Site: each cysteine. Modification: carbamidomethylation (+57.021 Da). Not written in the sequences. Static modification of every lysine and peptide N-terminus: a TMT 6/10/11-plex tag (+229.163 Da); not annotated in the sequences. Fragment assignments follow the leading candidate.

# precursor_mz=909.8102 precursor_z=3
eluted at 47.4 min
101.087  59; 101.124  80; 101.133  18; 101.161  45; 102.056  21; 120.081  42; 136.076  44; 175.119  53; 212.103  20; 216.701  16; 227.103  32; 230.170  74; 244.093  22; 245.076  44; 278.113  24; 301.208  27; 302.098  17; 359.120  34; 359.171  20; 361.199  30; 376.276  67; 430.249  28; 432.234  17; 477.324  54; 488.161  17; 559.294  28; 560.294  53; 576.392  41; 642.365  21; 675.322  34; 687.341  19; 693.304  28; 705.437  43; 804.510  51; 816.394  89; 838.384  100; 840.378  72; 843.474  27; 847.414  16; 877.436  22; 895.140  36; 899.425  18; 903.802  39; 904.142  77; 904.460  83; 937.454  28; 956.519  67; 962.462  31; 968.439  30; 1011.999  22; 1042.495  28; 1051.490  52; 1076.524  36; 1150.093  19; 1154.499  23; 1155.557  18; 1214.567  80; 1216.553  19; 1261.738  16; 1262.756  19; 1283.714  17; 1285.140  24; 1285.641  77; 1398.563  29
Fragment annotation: nothing assigned
Top candidate: unassigned
Observed mass: 2726.409 Da

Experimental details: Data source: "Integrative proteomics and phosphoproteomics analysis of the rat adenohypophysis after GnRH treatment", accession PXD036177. Sample organism: Rattus norvegicus. Conditions of this sample: material: adenohypophysis; multiplexed conditions: negative control and GnRH (gonadorelin) treated. The protease here was trypsin. Spectra were acquired by HCD fragmentation; the instrument was Q Exactive HF.